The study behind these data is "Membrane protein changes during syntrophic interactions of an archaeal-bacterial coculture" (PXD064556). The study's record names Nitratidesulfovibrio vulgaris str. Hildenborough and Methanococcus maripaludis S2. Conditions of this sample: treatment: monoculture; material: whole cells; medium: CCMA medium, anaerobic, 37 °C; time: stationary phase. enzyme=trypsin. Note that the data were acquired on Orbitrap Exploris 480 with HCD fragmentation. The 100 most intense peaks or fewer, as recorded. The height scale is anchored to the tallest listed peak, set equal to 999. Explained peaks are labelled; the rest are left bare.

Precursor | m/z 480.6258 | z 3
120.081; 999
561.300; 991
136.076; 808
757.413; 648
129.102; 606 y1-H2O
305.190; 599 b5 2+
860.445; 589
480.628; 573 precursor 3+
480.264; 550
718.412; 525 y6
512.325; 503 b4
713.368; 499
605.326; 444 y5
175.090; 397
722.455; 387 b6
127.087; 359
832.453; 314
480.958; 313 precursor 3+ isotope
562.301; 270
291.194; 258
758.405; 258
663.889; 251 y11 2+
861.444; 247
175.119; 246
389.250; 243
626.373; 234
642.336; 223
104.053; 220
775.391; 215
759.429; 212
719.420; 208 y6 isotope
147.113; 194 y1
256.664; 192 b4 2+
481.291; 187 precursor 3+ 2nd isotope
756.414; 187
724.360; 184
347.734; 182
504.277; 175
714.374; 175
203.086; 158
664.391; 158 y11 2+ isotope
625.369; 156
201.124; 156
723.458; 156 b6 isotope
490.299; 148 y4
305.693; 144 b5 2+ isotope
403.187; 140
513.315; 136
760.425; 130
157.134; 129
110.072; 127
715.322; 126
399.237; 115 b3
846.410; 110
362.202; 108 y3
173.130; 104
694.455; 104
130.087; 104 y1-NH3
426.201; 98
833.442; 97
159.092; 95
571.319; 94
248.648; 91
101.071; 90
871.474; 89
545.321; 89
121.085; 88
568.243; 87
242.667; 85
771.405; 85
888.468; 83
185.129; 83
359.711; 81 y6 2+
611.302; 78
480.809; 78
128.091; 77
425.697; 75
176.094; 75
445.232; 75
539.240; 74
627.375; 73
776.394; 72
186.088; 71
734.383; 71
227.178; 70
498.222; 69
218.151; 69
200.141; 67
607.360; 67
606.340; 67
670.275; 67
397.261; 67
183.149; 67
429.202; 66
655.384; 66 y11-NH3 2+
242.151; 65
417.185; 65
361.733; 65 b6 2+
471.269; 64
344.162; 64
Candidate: IERLPILDKNTK (prob. 0.99)
Theoretical neutral mass: 1438.8508 Da; Mass error: +3.3 ppm; Intensity explained: 30%; Bond coverage: 9 of 11; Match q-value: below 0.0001; Protein: Inosine-5'-monophosphate dehydrogenase (guaB, Q6M0Y5); Location: 185-196; Order not fixed by the main ion series: E2-R3, N10-T11